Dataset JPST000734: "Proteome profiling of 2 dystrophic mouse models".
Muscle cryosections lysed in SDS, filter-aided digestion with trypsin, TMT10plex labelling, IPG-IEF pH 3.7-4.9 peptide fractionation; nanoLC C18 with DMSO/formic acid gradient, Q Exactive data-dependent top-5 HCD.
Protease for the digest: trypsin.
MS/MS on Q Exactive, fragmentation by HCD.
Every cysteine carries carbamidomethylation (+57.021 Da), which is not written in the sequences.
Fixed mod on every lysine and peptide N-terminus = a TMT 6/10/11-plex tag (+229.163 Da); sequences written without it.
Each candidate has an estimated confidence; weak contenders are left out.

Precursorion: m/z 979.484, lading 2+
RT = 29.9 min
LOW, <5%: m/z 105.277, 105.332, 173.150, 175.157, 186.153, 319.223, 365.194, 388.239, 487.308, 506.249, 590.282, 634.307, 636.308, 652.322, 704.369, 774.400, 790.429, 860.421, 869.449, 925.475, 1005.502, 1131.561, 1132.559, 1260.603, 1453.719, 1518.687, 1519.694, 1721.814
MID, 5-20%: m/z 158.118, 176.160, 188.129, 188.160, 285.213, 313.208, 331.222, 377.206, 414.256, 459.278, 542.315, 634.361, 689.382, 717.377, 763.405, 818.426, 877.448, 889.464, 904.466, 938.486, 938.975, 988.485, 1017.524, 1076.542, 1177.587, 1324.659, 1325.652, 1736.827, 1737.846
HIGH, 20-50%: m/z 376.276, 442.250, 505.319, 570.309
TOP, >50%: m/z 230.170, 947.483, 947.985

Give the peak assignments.
whole tag 230.170 | prec-64^2 iso1 947.985 | prec-64^2 947.483 | y1 376.276 | b3-64 570.309 | b2-64 442.250 | y2 505.319 | y3 634.361 | b4-64 717.377 | y7 1076.542 | b5-64 818.426 | y5 877.448 | b7-64 1017.524 | b6-64 889.464 | y4 763.405 | y8 1177.587 | y9 iso1 1325.652 | y9 1324.659 | y6-17 988.485 | b1 377.206 | y6 1005.502 | b9-64 1260.603 | y5-17 860.421 | b8-64 iso1 1132.559 | b2 506.249 | b11-64 iso1 1519.694 | b11-64 1518.687 | b3 634.307 | b8-64 1131.561 | y2-18 487.308

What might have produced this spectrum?
- M(ox)EQFTAQNEEEK - 99%

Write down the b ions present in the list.
b1, b2 and b3.

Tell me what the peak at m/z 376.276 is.
m/z 376.276 is labelled y1, which refers to the last residue (K), charge 1+.